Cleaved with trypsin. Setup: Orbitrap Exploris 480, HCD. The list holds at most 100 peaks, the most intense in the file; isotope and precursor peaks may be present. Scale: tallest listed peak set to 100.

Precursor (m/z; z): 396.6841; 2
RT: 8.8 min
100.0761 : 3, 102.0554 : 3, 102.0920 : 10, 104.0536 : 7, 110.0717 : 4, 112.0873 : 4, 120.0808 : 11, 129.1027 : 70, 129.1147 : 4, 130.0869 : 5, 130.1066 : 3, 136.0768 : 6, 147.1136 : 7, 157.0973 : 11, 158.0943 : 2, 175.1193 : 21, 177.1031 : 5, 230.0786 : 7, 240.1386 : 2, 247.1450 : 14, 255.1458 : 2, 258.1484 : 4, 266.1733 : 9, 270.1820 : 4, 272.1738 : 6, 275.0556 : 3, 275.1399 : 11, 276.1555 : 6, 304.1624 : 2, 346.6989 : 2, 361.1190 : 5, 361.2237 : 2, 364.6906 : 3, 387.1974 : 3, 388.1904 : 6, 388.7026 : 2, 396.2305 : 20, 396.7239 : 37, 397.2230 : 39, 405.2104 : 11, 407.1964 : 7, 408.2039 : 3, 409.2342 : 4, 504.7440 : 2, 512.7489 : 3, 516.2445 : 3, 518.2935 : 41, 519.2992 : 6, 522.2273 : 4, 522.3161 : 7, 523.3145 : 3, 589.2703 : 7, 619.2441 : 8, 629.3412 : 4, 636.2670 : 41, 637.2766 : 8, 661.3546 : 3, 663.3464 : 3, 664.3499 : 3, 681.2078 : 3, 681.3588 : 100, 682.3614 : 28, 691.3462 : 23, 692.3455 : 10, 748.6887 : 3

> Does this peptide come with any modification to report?
Modifications to report: none.

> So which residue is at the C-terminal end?
Lysine, K.

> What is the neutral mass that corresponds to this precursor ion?
791.354 Da [(m/z − 1.00728) × 2].

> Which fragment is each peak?
  147.1136 y1
  276.1555 y2
  407.1964 y3
  522.2273 y4
  636.2670 y5
  157.0973 b2
  130.0869 y1-17
  258.1484 y2-18
  619.2441 y5-17
  129.1027 a2
  361.1190 int. NDM
  102.0554 imm E
  104.0536 imm M
  130.1066 a2 13C
  408.2039 y3 13C

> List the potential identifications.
{"GVNDMEK": 0.99}

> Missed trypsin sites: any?
No missed cleavages.

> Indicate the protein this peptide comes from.
Methyl-accepting chemotaxis protein (SAMN02745219_00141, A0A1M6AH07, Desulfofundulus thermosubterraneus), residues 533 to 539.

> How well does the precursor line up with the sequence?
The theoretical value, m/z 396.6815, yields a relative error of +6.7 ppm.

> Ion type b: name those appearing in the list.
b2.